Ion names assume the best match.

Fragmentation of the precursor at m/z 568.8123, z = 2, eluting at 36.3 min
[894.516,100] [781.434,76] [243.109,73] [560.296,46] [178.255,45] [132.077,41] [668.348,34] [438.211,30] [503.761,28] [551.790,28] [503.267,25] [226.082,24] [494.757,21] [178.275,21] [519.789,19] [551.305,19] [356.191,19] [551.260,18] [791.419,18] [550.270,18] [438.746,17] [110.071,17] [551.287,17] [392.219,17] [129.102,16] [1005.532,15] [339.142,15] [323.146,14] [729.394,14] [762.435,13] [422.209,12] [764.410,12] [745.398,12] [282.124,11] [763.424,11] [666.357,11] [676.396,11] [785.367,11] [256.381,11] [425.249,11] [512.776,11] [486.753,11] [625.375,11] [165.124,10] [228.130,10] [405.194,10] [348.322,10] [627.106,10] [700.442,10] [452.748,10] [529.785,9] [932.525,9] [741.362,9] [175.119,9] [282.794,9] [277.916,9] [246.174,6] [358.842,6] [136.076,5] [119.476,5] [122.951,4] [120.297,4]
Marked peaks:
668.348 → y5
781.434 → y6 +I
894.516 → y7 +I
243.109 → b2 +NQ
356.191 → b3 +I
625.375 → b5 +IR
762.435 → b6 +H
438.746 → b7^2 +N
1005.532 → b8 +E
503.267 → b8^2
763.424 → y6-H2O
764.410 → y6-NH3
226.082 → b2-NH3
745.398 → b6-NH3
494.757 → b8-NH3^2
560.296 → precursor-NH3^2
110.071 → imm. H
Candidate: NQIIRHNEL (99%)
Mods: none
Molecular formula: C48H81N17O15
Mass error: +0.2 ppm
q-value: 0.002
Neutral mass: 1135.610 Da
Order taken from the database: N1-Q2

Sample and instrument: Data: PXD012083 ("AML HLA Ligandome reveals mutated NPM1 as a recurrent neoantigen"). The sample is from Homo sapiens. The sample: clinical group: acute myeloid leukemia; extract: HLA-bound peptides (immunoprecipitation). No protease was used to prepare these peptides. The fragmentation method was HCD.